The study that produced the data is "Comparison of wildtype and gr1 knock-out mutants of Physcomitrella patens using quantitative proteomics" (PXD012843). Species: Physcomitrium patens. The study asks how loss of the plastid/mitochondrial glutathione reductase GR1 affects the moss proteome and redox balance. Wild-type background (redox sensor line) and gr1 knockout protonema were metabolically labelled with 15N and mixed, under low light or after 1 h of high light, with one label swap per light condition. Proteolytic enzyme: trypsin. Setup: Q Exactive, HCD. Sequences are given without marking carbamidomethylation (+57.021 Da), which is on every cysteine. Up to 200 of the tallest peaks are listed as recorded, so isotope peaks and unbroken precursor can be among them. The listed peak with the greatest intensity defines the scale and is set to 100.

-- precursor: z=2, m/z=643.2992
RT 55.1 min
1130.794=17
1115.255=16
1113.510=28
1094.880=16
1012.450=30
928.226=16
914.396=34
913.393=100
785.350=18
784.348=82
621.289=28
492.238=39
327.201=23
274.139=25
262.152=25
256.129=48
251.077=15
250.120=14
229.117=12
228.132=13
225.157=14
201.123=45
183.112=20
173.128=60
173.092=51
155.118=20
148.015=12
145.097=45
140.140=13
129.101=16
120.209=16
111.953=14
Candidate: TATVEYETESR [secure, 99%]
Mods: none; Chemical formula: C53H84N14O23; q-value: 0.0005; Protein match: Elongation factor Tu (LOC112286856, A0A2K1LBF5); Location: 129-139; Species: Physcomitrium patens; Neutral mass: 1284.584 Da; Specificity: one end was not made by the enzyme
Explained peaks: 262.152: y2, 492.238: y4, 621.289: y5, 784.348: y6, 913.393: y7, 1012.450: y8, 1113.510: y9, 173.092: b2, 274.139: b3, 256.129: b3-H2O, 145.097: a2, 173.128: int(TV-CO), 183.112: int(TV-H2O), 201.123: int(TV), 229.117: int(VE), 785.350: y6 M+1, 914.396: y7 M+1